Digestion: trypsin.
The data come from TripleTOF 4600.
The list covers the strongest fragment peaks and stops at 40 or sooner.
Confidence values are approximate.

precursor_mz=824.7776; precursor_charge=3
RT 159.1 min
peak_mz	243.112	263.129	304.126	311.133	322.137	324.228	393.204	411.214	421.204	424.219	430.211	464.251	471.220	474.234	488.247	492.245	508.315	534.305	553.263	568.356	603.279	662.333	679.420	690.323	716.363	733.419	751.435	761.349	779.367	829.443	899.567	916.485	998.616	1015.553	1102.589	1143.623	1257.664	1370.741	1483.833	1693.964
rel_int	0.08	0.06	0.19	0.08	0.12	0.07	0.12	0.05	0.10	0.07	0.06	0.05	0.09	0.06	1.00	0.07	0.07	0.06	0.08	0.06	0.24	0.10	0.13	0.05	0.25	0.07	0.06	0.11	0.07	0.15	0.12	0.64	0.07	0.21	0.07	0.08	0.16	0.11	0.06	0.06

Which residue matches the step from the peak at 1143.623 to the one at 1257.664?
With a residue mass of 114.043, asparagine (N) matches the gap of 114.041.

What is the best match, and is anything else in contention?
{"GTYVASEAPLLLNQVSLIDPTDR": "secure"}

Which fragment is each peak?
int NQ at 243.112 | b3-H2O at 304.126 | b3 at 322.137 | b4 at 421.204 | a5 at 464.251 | y4-NH3 at 471.220 | b5-H2O at 474.234 | y4 at 488.247 | b5 at 492.245 | y5 at 603.279 | int PLLLNQ at 679.420 | b7-H2O at 690.323 | y6 at 716.363 | y13-H2O²⁺ at 733.419 | b8-H2O at 761.349 | b8 at 779.367 | y7 at 829.443 | y8 at 916.485 | y9 at 1015.553 | b11 at 1102.589 | y10 at 1143.623 | y11 at 1257.664 | y12 at 1370.741 | y13 at 1483.833 | y15 at 1693.964

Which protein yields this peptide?
Large ribosomal subunit protein uL24m (mrpl24.L, A0A1L8FC97), residues 106 to 128.